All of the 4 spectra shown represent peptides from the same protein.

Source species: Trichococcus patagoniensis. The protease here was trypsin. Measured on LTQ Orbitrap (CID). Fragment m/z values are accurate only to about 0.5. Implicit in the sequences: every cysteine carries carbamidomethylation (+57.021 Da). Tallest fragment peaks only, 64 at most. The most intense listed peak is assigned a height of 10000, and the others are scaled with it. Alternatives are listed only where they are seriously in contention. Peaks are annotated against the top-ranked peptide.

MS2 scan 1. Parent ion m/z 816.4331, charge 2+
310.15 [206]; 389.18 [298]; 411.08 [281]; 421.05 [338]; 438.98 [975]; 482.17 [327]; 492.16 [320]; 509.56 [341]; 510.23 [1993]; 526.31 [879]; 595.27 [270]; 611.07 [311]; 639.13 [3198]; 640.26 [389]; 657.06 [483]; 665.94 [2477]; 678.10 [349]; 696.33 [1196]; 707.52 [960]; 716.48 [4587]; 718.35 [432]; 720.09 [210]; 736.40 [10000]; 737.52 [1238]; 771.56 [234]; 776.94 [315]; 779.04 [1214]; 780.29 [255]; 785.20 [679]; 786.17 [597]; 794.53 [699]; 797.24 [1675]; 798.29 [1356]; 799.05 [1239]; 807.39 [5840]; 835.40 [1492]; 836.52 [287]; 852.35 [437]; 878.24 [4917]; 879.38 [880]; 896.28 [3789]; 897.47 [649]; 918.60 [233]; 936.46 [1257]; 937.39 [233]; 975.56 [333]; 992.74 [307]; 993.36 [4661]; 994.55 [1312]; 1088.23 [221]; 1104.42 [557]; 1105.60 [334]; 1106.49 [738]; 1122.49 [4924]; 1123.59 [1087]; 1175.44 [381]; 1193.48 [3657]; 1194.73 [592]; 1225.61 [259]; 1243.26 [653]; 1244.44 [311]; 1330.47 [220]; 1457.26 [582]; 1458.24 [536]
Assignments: 389.18: y3 +TLR, 526.31: y4 +H, 736.40: y6 +PL, 835.40: y7 +V, 936.46: y8 +T, 1122.49: y10 +EG, 1193.48: y11 +A, 1330.47: y12 +H, 665.94: y12 2+, 716.48: y13 2+ +T, 438.98: b4, 510.23: b5 +A, 639.13: b6 +E, 696.33: b7 +G, 797.24: b8 +T, 896.28: b9 +V, 1106.49: b11 +PL, 718.35: y6-H2O, 1104.42: y10-H2O, 1175.44: y11-H2O, 707.52: y13-H2O 2+, 421.05: b4-H2O, 492.16: b5-H2O, 678.10: b7-H2O, 779.04: b8-H2O, 878.24: b9-H2O, 1225.61: b12-H2O, 411.08: a4, 482.17: a5, 611.07: a6, 993.36: y9 or b10, 807.39: parent-H2O 2+, 640.26: b6 isotope, 737.52: y6 isotope, 836.52: y7 isotope, 879.38: b9-H2O isotope, 897.47: b9 isotope, 937.39: y8 isotope, 1123.59: y10 isotope
First choice: AETHAEGTVPLHTLR, 99%

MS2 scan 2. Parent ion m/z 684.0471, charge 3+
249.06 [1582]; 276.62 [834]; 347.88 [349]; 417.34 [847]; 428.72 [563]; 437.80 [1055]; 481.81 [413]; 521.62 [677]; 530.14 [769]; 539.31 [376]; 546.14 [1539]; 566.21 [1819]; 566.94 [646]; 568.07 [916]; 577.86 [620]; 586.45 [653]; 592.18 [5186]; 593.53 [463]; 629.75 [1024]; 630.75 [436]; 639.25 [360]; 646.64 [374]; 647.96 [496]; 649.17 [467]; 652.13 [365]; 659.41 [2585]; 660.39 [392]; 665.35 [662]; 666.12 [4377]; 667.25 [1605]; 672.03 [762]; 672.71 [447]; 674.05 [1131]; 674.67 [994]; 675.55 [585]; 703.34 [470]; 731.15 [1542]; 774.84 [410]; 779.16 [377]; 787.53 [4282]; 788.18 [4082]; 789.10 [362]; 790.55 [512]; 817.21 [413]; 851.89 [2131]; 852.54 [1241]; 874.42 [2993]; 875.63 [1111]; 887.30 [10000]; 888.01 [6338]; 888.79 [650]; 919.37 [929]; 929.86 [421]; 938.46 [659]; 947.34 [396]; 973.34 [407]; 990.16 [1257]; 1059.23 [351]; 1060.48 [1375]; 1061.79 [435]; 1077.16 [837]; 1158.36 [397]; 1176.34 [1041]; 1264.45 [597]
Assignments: 417.34: y3 +IER, 546.14: y4 +E, 659.41: y5 +I, 787.53: y6 +K, 874.42: y7 +S, 437.80: y7 2+, 1060.48: y9 +SV, 566.21: y10 2+ +A, 674.05: y12 2+ +SE, 731.15: y13 2+ +L, 788.18: y14 2+ +N, 851.89: y15 2+ +K, 887.30: y16 2+ +A, 592.18: y16 3+, 629.75: y17 3+ +I, 703.34: b6, 919.37: b8 +SE, 1176.34: b11 +ASV, 938.46: b17 2+, 249.06: a2, 660.39: y5 isotope
First choice: YIAKNLSEASVSKIEIER, 99%

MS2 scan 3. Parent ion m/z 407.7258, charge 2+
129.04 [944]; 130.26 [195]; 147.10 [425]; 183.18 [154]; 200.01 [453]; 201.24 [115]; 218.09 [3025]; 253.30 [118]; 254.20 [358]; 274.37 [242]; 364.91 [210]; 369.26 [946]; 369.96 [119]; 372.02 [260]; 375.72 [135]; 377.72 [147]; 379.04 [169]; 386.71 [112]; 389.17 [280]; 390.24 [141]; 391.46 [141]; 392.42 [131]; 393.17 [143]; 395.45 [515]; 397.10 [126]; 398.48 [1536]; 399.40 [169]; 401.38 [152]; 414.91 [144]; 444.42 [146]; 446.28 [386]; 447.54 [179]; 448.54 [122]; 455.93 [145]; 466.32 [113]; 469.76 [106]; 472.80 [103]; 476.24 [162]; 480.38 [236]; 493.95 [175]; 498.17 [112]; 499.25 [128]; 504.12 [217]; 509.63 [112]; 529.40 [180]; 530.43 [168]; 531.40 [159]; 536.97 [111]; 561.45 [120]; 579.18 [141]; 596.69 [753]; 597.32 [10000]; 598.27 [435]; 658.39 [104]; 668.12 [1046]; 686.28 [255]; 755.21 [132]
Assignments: 147.10: y1 +K, 218.09: y2 +A, 446.28: y4 +LD, 254.20: b2 +RP, 369.26: b3 +D, 597.32: b5 +LD, 129.04: a1 or y1-H2O, 398.48: parent-H2O 2+, 598.27: b5 isotope
First choice: RPDLDAK, 99%

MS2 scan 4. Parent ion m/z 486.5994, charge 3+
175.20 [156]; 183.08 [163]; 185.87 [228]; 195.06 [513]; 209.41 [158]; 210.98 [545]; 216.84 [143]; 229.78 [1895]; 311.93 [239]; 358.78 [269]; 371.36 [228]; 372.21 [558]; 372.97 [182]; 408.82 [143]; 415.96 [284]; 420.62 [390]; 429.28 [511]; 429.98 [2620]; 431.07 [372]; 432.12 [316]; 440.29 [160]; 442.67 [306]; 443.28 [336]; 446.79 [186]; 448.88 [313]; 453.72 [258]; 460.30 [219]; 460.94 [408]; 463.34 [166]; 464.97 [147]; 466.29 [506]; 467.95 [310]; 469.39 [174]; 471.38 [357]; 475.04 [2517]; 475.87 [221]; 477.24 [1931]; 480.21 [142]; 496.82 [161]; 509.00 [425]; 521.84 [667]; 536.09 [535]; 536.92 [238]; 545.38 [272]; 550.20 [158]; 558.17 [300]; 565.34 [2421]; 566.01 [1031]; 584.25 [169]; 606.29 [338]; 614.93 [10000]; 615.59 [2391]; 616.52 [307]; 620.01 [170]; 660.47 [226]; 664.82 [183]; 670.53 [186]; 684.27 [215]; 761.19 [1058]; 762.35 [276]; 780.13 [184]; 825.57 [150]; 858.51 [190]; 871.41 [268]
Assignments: 545.38: y5, 358.78: y7 2+ +NG, 521.84: y10 2+ +GRL, 565.34: y11 2+ +S, 614.93: y12 2+ +V
First choice: TQVSGRLNGADIAR, 99%

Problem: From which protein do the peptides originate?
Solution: Small ribosomal subunit protein uS3 (rpsC, A0A2T5IP89).

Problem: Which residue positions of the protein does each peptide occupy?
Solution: YIAKNLSEASVSKIEIER (41-58), RPDLDAK (107-113), TQVSGRLNGADIAR (150-163), AETHAEGTVPLHTLR (164-178).

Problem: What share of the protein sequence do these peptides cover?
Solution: Of the 218 residues in the protein, the peptides cover 54, or 25%.